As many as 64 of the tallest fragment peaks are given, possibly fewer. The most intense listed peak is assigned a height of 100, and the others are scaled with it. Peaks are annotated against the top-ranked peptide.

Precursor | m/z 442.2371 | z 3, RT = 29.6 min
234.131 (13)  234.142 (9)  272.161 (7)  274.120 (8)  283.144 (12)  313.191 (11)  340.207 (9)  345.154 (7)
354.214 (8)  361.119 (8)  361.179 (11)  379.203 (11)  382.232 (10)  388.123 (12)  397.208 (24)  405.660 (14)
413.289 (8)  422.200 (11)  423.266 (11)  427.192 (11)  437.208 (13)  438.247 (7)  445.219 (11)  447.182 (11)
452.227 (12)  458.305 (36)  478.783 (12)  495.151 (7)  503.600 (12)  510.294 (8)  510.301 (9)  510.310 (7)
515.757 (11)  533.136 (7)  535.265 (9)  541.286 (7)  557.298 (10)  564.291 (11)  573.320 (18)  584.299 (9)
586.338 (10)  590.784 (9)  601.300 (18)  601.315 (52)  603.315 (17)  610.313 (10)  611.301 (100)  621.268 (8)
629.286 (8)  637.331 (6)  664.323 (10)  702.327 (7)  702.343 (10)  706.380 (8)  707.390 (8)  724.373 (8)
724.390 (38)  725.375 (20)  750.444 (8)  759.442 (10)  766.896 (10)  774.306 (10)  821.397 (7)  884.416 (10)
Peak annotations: y2 = 234.142 | y3-18 = 379.203 | y3 = 397.208 | b5-18 = 423.266 | a6 = 573.320 | b6 = 601.315 | y5 = 611.301 | y6-18 = 706.380 | y6 = 724.390 | y7 = 884.416
Peptide: KIAGAC(cam)IDVYSK (very likely)
Chemical formula: C58H97N15O18S
Precursor mass error: +2.9 ppm
Explained intensity: 33%
Bond coverage: 5 of 11
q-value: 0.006
Organism: Candidatus Lokiarchaeum

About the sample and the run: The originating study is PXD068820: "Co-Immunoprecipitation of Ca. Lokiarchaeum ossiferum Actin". Source species: Candidatus Lokiarchaeum ossiferum. Proteolysis was carried out with trypsin. The instrument used was timsTOF HT.